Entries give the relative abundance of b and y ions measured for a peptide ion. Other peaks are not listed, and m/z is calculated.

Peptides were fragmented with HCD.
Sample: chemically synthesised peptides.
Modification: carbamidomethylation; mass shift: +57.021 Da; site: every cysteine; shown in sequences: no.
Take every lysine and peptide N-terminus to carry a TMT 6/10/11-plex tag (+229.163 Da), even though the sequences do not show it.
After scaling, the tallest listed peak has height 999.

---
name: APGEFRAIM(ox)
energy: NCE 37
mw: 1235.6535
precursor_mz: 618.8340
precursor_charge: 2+
peak_list:
  166.053: 204  # y1
  279.137: 51  # y2
  301.207: 989  # b1
  398.260: 31  # b2
  444.250: 520  # b6^2+
  455.282: 92  # b3
  468.734: 20  # y8^2+
  479.769: 245  # b7^2+
  536.311: 255  # b8^2+
  584.324: 999  # b4
  653.344: 102  # y5
  731.393: 194  # b5
  839.408: 41  # y7
  887.494: 133  # b6
  936.461: 235  # y8

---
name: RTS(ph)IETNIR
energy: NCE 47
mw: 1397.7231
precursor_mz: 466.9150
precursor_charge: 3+
peak_list:
  175.119: 999  # y1
  193.639: 290  # b1^2+
  244.163: 120  # b2^2+
  288.203: 170  # y2
  402.246: 170  # y3
  487.319: 20  # b2
  503.294: 470  # y4
  632.336: 270  # y5
  745.420: 60  # y6

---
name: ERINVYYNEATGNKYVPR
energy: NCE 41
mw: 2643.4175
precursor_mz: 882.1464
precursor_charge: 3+
peak_list:
  175.119: 619  # y1
  186.124: 70  # y3^2+
  258.161: 130  # b2^2+
  272.172: 999  # y2
  359.213: 290  # b1
  371.240: 210  # y3
  371.724: 320  # b4^2+
  421.258: 190  # b5^2+
  502.790: 529  # b6^2+
  515.314: 260  # b2
  531.817: 80  # y7^2+
  534.303: 230  # y4
  582.340: 140  # y8^2+
  584.322: 290  # b7^2+
  617.859: 290  # y9^2+
  628.398: 70  # b3
  641.343: 659  # b8^2+
  682.380: 80  # y10^2+
  705.864: 519  # b9^2+
  739.402: 100  # y11^2+
  741.383: 170  # b10^2+
  742.441: 190  # b4
  791.907: 80  # b11^2+
  820.418: 50  # b12^2+
  820.933: 140  # y12^2+
  841.509: 180  # b5
  877.439: 80  # b13^2+
  891.561: 40  # y5
  902.465: 70  # y13^2+
  1004.573: 190  # b6
  1056.068: 100  # b14^2+
  1062.626: 200  # y7
  1065.563: 50  # y16^2+
  1137.600: 60  # b15^2+
  1163.673: 150  # y8
  1167.636: 110  # b7
  1234.711: 150  # y9
  1235.660: 210  # b17^2+
  1281.679: 90  # b8
  1363.753: 60  # y10
  1410.721: 90  # b9
  1481.759: 40  # b10

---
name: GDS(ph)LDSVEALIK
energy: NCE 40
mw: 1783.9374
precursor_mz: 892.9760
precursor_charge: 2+
peak_list:
  287.192: 130  # b1
  376.276: 999  # y1
  402.219: 420  # b2
  489.360: 320  # y2
  602.444: 170  # y3
  673.481: 180  # y4
  797.328: 50  # b5
  802.524: 120  # y5
  988.624: 160  # y7

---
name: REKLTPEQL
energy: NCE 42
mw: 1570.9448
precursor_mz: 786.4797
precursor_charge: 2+
peak_list:
  132.102: 100  # y1
  260.160: 200  # y2
  386.271: 609  # b1
  486.256: 220  # y4
  493.332: 270  # b4^2+
  515.314: 400  # b2
  543.855: 440  # b5^2+
  592.382: 110  # b6^2+
  656.903: 999  # b7^2+
  720.932: 480  # b8^2+
  872.572: 120  # b3
  985.656: 90  # b4
  1086.703: 200  # b5
  1312.799: 100  # b7